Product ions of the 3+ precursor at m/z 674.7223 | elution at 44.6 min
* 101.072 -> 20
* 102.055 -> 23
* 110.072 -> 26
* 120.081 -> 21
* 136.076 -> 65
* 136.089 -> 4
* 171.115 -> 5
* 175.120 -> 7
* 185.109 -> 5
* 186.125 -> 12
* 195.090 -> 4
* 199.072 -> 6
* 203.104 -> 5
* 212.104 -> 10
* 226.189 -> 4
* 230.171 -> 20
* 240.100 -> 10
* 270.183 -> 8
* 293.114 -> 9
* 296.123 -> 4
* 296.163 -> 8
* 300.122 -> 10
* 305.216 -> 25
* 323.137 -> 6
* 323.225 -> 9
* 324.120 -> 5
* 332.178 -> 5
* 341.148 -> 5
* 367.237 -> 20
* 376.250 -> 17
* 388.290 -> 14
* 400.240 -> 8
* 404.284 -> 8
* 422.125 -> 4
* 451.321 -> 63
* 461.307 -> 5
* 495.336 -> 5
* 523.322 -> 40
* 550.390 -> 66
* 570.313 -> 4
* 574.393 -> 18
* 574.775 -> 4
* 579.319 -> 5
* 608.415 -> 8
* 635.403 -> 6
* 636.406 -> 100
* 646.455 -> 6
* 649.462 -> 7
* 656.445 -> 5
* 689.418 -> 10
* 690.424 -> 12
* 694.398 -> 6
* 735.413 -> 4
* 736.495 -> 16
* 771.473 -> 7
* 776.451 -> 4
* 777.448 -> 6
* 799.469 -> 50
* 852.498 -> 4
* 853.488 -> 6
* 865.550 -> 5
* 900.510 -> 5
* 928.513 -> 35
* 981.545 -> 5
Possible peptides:
#1 (+304.21)-AFLYEQTESVVK(+304.21) 99%
Modifications: a TMTpro tag on the N-terminus and a TMTpro tag on K12; Precursor error: +5.9 ppm; Matched intensity: 61%; Backbone bonds with an ion: 9 of 11; Source protein: Ras GTPase-activating-like protein IQGAP2 (Iqgap2, Q3UQ44); Taxon: Mus musculus; Observed mass: 2021.145 Da; Residues the ladder does not order: Q6-E8
Peak assignments: 636.406 (b3) | 550.390 (y2) | 136.076 (immonium Y) | 451.321 (y1) | 799.469 (b4) | 523.322 (b2) | 928.513 (b5) | 305.216 (cleaved tag) | 102.055 (immonium E) | 120.081 (immonium F) | 101.072 (immonium Q) | 376.250 (b1) | 736.495 (y4) | 293.114 (YE internal) | 608.415 (a3) | 771.473 (a4) | 649.462 (y3)

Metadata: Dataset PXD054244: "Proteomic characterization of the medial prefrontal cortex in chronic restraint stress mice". This sample is of Mus musculus origin. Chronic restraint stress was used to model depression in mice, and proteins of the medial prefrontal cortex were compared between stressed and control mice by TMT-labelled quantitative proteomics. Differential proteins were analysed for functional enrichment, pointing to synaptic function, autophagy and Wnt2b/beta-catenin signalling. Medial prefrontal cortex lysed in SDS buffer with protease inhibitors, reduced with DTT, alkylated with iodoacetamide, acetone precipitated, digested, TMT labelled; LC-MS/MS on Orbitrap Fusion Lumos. Sample details: material: medial prefrontal cortex. Protein digestion was performed with trypsin. The instrument used was Orbitrap Fusion Lumos.